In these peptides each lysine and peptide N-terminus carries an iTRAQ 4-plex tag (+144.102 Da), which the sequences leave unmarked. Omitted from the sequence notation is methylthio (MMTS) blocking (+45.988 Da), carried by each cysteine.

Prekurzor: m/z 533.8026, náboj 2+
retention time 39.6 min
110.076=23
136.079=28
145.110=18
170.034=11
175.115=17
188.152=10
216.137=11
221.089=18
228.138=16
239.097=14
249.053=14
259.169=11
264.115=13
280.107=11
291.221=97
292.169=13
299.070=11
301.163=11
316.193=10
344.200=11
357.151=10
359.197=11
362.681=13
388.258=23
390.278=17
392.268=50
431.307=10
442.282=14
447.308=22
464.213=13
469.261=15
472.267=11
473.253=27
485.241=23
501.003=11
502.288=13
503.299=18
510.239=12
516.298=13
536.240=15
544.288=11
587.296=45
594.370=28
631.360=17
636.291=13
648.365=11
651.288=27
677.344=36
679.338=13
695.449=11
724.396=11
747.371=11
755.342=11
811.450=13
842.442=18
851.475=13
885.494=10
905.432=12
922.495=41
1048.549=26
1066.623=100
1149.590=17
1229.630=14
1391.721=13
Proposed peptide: AQEFGVK, 90%
Molecular formula: C43[13C]6H79N11[15N]2O13
Theoretical neutral mass: 1065.6062 Da
Mass error: -14.6 ppm
Intensity explained: 15%
Protein match: Small ribosomal subunit protein uS11 (rpsK, A0A2W1K8A7)
Species: Acidithiobacillus ferrooxidans
Precursor neutral mass: 1065.591 Da
Residues the ladder does not order: V6-K7
Annotation:
y2+	390.278
y3+	447.308
y4+	594.370
y6+	851.475
b2+	344.200
b3+	473.253
b5+	677.344
a1+	188.152
cleaved tag	145.110

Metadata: Source organism: Acidithiobacillus ferrooxidans ATCC 53993. Sample conditions: strain: ATCC 53993; material: cells; itraq mix: control (114), adapted to 100 mM CdSO4 (115), 60 min shock in 75 mM CdSO4 (116). Protein digestion was performed with trypsin. Which instrument? TripleTOF 5600.